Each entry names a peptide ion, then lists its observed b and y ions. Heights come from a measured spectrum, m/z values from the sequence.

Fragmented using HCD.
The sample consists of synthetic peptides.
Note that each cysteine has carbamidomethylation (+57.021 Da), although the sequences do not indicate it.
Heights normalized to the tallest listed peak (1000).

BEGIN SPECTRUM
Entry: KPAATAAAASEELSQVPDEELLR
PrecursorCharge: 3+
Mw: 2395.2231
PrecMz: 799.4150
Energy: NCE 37
175.1190(177) "y1"
226.1550(6) "b2"
235.1421(6) "b5++"
288.2030(33) "y2"
297.1921(11) "b3"
341.6978(9) "b8++"
377.2163(7) "b9++"
401.2871(83) "y3"
420.7323(6) "b10++"
436.2296(129) "y7++"
469.2769(8) "b5"
485.2536(23) "b11++"
485.7638(11) "y8++"
530.3297(94) "y4"
540.3140(28) "b6"
549.7749(34) "b12++"
611.3511(44) "b7"
649.8512(7) "y11++"
659.3723(306) "y5"
682.3882(56) "b8"
753.4254(68) "b9"
774.3992(126) "y6"
840.4574(45) "b10"
871.4520(1000) "y7"
969.5000(57) "b11"
970.5204(175) "y8"
1098.5426(158) "b12"
1185.6110(102) "y10"
1211.6266(19) "b13"
1298.6951(26) "y11"
1427.7377(14) "y12"
END SPECTRUM

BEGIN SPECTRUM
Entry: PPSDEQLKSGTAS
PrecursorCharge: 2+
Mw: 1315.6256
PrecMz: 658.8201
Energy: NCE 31
106.0499(27) "y1"
177.0870(126) "y2"
195.1128(77) "b2"
278.1347(42) "y3"
282.1448(67) "b3"
335.1561(35) "y4"
397.1718(313) "b4"
422.1881(132) "y5"
448.2296(18) "b8++"
491.7456(132) "b9++"
520.2563(110) "b10++"
526.2144(150) "b5"
550.2831(254) "y6"
561.7673(306) "y11++"
570.7802(156) "b11++"
606.2988(291) "b12++"
610.2937(1000) "y12++"
654.2729(258) "b6"
663.3672(125) "y7"
767.3570(550) "b7"
791.4258(52) "y8"
895.4520(333) "b8"
920.4683(94) "y9"
982.4840(37) "b9"
1035.4952(49) "y10"
1039.5055(43) "b10"
1122.5273(127) "y11"
1140.5531(14) "b11"
1219.5801(161) "y12"
END SPECTRUM

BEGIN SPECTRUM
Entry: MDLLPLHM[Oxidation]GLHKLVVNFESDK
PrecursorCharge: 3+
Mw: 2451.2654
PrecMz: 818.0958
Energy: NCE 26
147.1128(48) "y1"
247.0747(116) "b2"
349.1718(17) "y3"
360.1588(531) "b3"
473.2428(93) "b4"
589.8244(20) "y10++"
637.8228(14) "b11++"
658.3539(18) "y11++"
701.8703(67) "b12++"
758.4124(42) "b13++"
816.9243(19) "y14++"
838.3941(42) "y7"
885.4538(61) "y15++"
937.4625(50) "y8"
941.9958(48) "y16++"
967.4740(39) "b8"
990.5222(1000) "y17++"
1047.0642(62) "y18++"
1050.5466(82) "y9"
1161.1198(19) "y20++"
END SPECTRUM

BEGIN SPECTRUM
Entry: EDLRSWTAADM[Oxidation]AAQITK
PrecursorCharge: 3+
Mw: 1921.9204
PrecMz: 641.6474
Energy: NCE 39
147.1128(705) "y1"
245.0768(113) "b2"
248.1605(1000) "y2"
361.2445(448) "y3"
389.7100(23) "y7++"
444.7141(61) "b7++"
480.2327(29) "b8++"
489.3031(294) "y4"
514.2620(261) "b4"
515.7513(36) "b9++"
560.3402(550) "y5"
601.2940(144) "b5"
631.3774(643) "y6"
778.4128(138) "y7"
787.3734(232) "b6"
888.4210(327) "b7"
893.4397(158) "y8"
897.4462(35) "y16++"
959.4581(287) "b8"
964.4768(88) "y9"
1030.4952(104) "b9"
1145.5222(194) "b10"
END SPECTRUM

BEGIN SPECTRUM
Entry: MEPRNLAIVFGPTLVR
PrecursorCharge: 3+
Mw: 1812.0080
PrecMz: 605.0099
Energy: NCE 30
175.1190(136) "y1"
261.0904(100) "b2"
274.1874(16) "y2"
293.1896(318) "y5++"
371.1892(33) "b6++"
387.2714(26) "y3"
395.2345(26) "y7++"
406.7078(187) "b7++"
463.2498(120) "b8++"
488.3191(74) "y4"
512.7841(29) "b9++"
585.3719(525) "y5"
642.3933(876) "y6"
741.3712(58) "b6"
776.9697(242) "y14++"
789.4617(1000) "y7"
812.4083(545) "b7"
888.5302(226) "y8"
925.4924(659) "b8"
1001.6143(95) "y9"
1024.5608(339) "b9"
END SPECTRUM

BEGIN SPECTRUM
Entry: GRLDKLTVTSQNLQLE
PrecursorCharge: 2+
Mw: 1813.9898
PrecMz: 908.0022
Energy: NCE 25
148.0604(55) "y1"
214.1299(20) "b2"
261.1445(85) "y2"
327.2139(13) "b3"
389.2031(138) "y3"
442.2408(136) "b4"
502.2871(37) "y4"
570.3358(73) "b5"
600.3408(19) "b11++"
616.3301(33) "y5"
657.3622(146) "b12++"
683.4199(139) "b6"
687.3854(5) "y12++"
713.9042(283) "b13++"
744.3887(39) "y6"
777.9335(1000) "b14++"
784.4676(107) "b7"
831.4207(39) "y7"
834.4756(775) "b15++"
883.5359(289) "b8"
932.4683(88) "y8"
984.5837(105) "b9"
1031.5367(23) "y9"
1071.6157(35) "b10"
1132.5845(21) "y10"
1199.6743(81) "b11"
1245.6685(9) "y11"
1313.7172(57) "b12"
1373.7634(26) "y12"
1426.8013(152) "b13"
1554.8599(36) "b14"
END SPECTRUM

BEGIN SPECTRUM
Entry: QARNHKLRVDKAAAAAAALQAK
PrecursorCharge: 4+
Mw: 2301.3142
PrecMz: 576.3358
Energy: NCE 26
147.1128(225) "y1"
218.1499(70) "y2"
336.7056(49) "y7++"
346.2085(65) "y3"
368.2041(73) "b6++"
459.2926(175) "y4"
473.2760(108) "b12+++"
496.9550(394) "b13+++"
520.6341(925) "b14+++"
530.3297(423) "y5"
544.3131(1000) "b15+++"
567.9922(679) "b16+++"
591.6712(436) "b17+++"
601.3668(774) "y6"
609.8444(106) "b10++"
615.3502(324) "b18+++"
649.7131(60) "y19+++"
653.0449(81) "b19+++"
672.4039(680) "y7"
673.8918(176) "b11++"
709.4104(187) "b12++"
735.4009(103) "b6"
743.4410(423) "y8"
744.9290(284) "b13++"
780.4475(196) "b14++"
814.4781(143) "y9"
815.9661(139) "b15++"
END SPECTRUM

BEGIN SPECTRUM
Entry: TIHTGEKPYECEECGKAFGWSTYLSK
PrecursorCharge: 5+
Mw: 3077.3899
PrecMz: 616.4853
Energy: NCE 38
147.1128(312) "y1"
215.1390(106) "b2"
234.1448(1000) "y2"
255.6497(44) "y4++"
306.1736(27) "y5++"
347.2289(571) "y3"
352.1979(467) "b3"
453.2456(95) "b4"
471.2400(15) "y8++"
510.2922(477) "y4"
578.7853(25) "b10++"
611.3399(315) "y5"
639.3097(123) "b6"
658.8006(24) "b11++"
664.2926(28) "b17+++"
698.3719(284) "y6"
767.4046(88) "b7"
787.8432(37) "b13++"
941.4727(39) "y8"
1156.5634(23) "b10"
END SPECTRUM

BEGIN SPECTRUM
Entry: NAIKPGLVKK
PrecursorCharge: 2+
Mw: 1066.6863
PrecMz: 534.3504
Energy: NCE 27
147.1128(712) "y1"
186.0873(654) "b2"
275.2078(190) "y2"
299.1714(448) "b3"
441.8104(182) "y8++"
477.3289(134) "y9++"
641.4344(1000) "y6"
769.5294(704) "y7"
793.4930(515) "b8"
882.6135(288) "y8"
921.5880(444) "b9"
END SPECTRUM

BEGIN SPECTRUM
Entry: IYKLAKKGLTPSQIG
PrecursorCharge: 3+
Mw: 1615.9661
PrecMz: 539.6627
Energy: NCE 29
189.1234(177) "y2"
277.1547(59) "b2"
405.2496(44) "b3"
501.2667(8) "y5"
508.3368(14) "b9++"
518.3337(55) "b4"
558.8606(89) "b10++"
589.3708(31) "b5"
607.3870(24) "b11++"
650.9030(180) "b12++"
670.9166(29) "y13++"
714.9323(1000) "b13++"
752.4483(14) "y14++"
771.4743(10) "b14++"
1116.7140(34) "b10"
END SPECTRUM